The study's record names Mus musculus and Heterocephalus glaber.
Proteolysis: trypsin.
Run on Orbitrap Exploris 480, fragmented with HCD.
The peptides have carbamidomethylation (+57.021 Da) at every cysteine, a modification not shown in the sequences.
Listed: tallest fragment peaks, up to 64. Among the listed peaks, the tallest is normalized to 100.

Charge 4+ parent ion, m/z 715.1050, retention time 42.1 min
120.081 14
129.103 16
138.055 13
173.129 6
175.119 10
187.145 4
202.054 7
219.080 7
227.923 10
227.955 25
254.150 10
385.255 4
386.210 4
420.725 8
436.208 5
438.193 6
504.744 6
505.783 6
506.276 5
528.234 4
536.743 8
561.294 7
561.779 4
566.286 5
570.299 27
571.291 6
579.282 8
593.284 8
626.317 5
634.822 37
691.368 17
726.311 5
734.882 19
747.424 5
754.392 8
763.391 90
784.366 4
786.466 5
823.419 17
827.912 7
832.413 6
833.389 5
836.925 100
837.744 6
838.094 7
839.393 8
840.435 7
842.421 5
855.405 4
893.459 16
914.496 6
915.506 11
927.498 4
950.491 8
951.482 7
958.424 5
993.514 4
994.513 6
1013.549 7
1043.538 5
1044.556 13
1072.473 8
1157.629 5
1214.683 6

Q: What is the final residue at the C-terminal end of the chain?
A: Arginine, R.

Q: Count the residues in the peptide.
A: Its length is 27 residues.

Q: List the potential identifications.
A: AM[Oxidation]KPPGGESSNLFGSLEEAVPSNRPNR, 0.99

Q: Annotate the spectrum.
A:
y1	175.119
y3	386.210
y7	840.435
y7++	420.725
y9++	505.783
y10++	570.299
y11++	634.822
y12++	691.368
y13++	734.882
y14++	763.391
y15++	836.925
y16++	893.459
y17++	950.491
y24+++	837.744
b2	219.080
b8	784.366
b9++	436.208
b10	958.424
b11	1072.473
b11++	536.743
b12++	593.284
y7-NH3	823.419
y9-NH3	993.514
y10-H2O++	561.294
y10-NH3++	561.779
y11-NH3++	626.317
y14-H2O++	754.392
y15-H2O++	827.912
b11-NH3++	528.234
imm. F	120.081

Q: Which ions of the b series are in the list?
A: b2, b8, b9, b10, b11 and b12.